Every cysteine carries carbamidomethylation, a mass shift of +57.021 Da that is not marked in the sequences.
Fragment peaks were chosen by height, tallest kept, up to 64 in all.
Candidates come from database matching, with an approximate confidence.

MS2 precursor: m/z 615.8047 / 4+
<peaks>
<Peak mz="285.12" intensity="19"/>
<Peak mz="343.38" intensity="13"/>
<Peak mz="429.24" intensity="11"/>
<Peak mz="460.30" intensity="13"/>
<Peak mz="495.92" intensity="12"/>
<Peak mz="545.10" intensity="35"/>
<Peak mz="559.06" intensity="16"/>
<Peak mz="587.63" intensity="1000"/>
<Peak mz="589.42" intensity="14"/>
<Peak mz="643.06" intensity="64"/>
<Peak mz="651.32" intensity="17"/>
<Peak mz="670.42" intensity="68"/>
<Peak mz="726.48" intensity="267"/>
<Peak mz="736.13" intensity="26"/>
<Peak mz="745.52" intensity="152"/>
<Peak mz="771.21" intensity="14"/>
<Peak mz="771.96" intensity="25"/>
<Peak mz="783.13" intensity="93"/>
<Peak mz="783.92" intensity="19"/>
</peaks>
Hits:
* GGP[Oxidation]GPAGPRGVAGEP[Oxidation]GRDGTP[Oxidation]GGP[Oxidation]GIR 35%
Annotation: 643.06 [y13++]; 670.42 [y21+++]; 726.48 [y23+++]; 736.13 [y15++]; 745.52 [b9-H2O or y24+++]; 783.13 [y25+++]

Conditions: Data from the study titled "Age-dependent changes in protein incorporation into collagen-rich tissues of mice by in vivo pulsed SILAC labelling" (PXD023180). The sample is from Mus musculus. Sample details: treatment: pulsed SILAC heavy lysine diet. The digesting enzyme was trypsin. Peptide fragmentation: CID. Fragment m/z values are accurate only to about 0.5.